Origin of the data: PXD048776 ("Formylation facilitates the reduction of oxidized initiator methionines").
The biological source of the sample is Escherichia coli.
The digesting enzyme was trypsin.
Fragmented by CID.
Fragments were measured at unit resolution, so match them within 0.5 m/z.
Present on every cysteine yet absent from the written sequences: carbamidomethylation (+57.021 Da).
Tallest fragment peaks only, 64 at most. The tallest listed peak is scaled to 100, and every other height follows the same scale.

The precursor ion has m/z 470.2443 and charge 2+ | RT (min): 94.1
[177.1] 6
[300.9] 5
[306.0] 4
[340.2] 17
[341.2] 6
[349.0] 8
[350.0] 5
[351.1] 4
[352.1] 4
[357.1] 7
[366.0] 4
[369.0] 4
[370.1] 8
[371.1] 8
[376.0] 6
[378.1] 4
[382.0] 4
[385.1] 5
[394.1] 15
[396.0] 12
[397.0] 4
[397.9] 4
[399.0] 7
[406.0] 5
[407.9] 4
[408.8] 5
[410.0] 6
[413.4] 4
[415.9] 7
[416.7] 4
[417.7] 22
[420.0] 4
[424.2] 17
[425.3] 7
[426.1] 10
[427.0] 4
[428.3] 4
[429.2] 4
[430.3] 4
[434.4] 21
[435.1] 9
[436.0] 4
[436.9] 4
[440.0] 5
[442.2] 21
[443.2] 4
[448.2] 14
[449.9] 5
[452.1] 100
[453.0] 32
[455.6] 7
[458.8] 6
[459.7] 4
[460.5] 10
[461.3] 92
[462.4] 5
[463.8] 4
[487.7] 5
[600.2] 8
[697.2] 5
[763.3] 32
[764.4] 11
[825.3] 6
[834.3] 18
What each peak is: 461.3 parent-H2O++; 763.3 b6; 834.3 b7; 340.2 y3 or b3; 764.4 b6 iso1; 435.1 y4-H2O; 600.2 y5 or b5; 177.1 y2; 697.2 y6
Assignment: EIPFLYAS
Conf.: firm, 98%
Also possible: none found
Modified residues: none | Molecular formula: C46H66N8O13 | Calculated mass: 938.4749 Da | Precursor error: -0.9 ppm | Matched intensity: 29% | Bonds covered: 3 of 7 | Organism: Escherichia coli | Stretches of unproven order: E1-I2, P3-Y6